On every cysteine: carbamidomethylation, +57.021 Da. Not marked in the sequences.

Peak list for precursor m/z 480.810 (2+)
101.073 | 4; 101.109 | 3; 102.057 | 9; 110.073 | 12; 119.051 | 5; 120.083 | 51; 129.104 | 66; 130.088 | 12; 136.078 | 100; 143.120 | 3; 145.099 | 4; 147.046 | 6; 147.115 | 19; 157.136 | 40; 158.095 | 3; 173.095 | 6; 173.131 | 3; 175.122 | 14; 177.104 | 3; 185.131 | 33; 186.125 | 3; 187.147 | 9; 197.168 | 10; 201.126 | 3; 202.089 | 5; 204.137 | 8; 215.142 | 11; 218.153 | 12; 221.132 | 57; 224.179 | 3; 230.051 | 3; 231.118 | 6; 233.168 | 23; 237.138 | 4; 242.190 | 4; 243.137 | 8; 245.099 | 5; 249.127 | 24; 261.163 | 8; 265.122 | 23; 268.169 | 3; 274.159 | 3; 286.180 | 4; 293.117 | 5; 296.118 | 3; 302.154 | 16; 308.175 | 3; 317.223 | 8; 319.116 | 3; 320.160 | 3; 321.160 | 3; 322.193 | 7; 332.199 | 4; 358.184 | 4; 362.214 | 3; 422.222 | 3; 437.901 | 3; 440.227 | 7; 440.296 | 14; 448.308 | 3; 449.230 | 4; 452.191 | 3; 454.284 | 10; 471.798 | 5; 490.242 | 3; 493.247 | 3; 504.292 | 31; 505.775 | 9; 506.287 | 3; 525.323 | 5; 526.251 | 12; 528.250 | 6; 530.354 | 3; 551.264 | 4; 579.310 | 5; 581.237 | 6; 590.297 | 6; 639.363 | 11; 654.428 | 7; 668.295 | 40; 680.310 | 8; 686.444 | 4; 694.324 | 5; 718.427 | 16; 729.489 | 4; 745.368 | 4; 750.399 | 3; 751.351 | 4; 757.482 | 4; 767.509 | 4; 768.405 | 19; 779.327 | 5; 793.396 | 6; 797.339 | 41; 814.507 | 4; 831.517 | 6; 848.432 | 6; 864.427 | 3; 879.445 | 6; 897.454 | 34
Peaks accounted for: 147.12 y(1) | 204.14 y(2) | 332.20 y(4) | 530.35 b(4) | 686.44 b(6) | 757.48 b(7) | 814.51 b(8) | 129.10 y(1)-H2O | 130.09 y(1)-NH3 | 186.13 y(2)-H2O | 729.49 a(7) | 101.11 immonium K | 120.08 immonium F
Assignment: RFLLVGAGK [good]
Modified residues: none; Calculated monoisotopic mass: 959.5916 Da; Cleavages seen: 5 of 8; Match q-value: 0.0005; Species: Carnobacterium divergens; Neutral mass: 959.605 Da; Residues the ladder does not order: R1-L4
Probably mixed in: IATFLEENAHVAK, charge 3, m/z 481.60; its peaks: 185.13 b(2) | 218.15 y(2) | 286.18 b(3) | 317.22 y(3) | 454.28 y(4) | 525.32 y(5) | 639.36 y(6) | 897.45 y(8)

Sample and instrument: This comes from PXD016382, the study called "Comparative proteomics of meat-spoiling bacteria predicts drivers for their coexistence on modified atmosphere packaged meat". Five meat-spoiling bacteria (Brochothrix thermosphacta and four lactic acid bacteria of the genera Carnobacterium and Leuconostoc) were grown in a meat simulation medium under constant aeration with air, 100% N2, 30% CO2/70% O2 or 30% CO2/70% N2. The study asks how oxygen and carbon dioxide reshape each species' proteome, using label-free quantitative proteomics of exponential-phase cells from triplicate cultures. Conditions of this sample: material: bacterial cells; medium: meat simulation medium; time: exponential growth phase. Cleaved with trypsin. Acquisition details: instrument Q Exactive HF-X, fragmentation HCD.